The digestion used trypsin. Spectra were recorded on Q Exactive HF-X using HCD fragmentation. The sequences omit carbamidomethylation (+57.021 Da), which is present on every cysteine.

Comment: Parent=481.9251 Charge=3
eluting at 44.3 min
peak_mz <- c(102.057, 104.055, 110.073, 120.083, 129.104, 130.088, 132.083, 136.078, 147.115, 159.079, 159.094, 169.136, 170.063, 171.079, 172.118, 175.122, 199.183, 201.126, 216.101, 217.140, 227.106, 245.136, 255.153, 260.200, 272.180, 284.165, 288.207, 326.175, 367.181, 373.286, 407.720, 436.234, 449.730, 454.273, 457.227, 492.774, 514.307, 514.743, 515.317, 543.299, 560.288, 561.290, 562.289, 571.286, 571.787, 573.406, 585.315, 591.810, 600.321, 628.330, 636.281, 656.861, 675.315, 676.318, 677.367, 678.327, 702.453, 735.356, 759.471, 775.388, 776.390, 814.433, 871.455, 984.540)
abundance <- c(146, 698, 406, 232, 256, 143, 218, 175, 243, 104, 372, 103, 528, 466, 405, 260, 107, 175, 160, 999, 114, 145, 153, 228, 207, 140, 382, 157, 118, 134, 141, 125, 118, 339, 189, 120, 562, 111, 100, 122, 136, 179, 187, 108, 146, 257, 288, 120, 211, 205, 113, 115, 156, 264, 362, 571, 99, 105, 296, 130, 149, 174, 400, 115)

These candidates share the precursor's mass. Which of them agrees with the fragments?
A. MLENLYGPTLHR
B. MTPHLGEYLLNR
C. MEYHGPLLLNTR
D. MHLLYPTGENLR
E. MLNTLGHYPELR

MLNTLGHYPELR (E). A count of matched b and y ions gives 4 for A, 2 for B, 2 for C, 4 for D and 13 for E.

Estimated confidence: 0.99
Fragment ions:
m/z 102.057: Imm-E
m/z 104.055: Imm-M
m/z 110.073: Imm-H
m/z 136.078: Imm-Y
m/z 175.122: y1
m/z 217.140: a2
m/z 245.136: b2
m/z 288.207: y2
m/z 407.720: y6++
m/z 436.234: y7++
m/z 457.227: b8-NH3++
m/z 492.774: y8++
m/z 514.307: y4
m/z 543.299: y9++
m/z 591.810: y10-NH3++
m/z 600.321: y10++
m/z 656.861: y11++
m/z 677.367: y5
m/z 814.433: y6
m/z 871.455: y7
m/z 984.540: y8
Likely co-fragmented peptide: KPVEMTGESLIIK, charge 3, m/z 482.28; its peaks: y1 147.115, y2 260.200, y3 373.286, b4 454.273, y5 573.406, b5 585.315, y6 702.453, y7 759.471